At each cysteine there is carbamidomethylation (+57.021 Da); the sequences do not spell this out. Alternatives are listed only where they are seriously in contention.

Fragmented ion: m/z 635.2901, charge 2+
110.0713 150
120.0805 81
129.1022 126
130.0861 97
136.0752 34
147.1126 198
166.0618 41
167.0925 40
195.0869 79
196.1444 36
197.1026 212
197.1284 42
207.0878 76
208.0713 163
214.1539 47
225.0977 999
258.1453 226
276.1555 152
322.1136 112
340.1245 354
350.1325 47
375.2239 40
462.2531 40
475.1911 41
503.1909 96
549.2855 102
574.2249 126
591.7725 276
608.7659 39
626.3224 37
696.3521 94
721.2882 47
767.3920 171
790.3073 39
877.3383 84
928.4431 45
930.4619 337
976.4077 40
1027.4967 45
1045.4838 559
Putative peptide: SHDYAFSSVEK
Estimated confidence: 99%
Modified residues: none; Theoretical neutral mass: 1268.5673 Da; Precursor mass error: -1.3 ppm; Explained intensity: 89%; Bond coverage: 10 of 10; From protein: Prenylcysteine oxidase 1 (PCYOX1, Q9UHG3); Protein's organism: Homo sapiens; Neutral mass: 1268.566 Da; Order taken from the database: none
Interpreted peaks: 225.0977 is b2, 1045.4838 is y9, 340.1245 is b3, 930.4619 is y8, 591.7725 is y10^2+, 258.1453 is y2-H2O, 197.1026 is a2, 147.1126 is y1, 767.3920 is y7, 276.1555 is y2, 110.0713 is imm(H), 129.1022 is y1-H2O, 574.2249 is b5, 322.1136 is b3-H2O, 549.2855 is y5, 130.0861 is y1-NH3, 503.1909 is b4, 696.3521 is y6, 877.3383 is b8-H2O, 120.0805 is imm(F), 207.0878 is b2-H2O, 721.2882 is b6, 350.1325 is internal DYA, 475.1911 is a4, 462.2531 is y4, 375.2239 is y3, 976.4077 is b9-H2O, 790.3073 is b7-H2O, 136.0752 is imm(Y)

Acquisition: Organism: Homo sapiens. Fragmentation by HCD.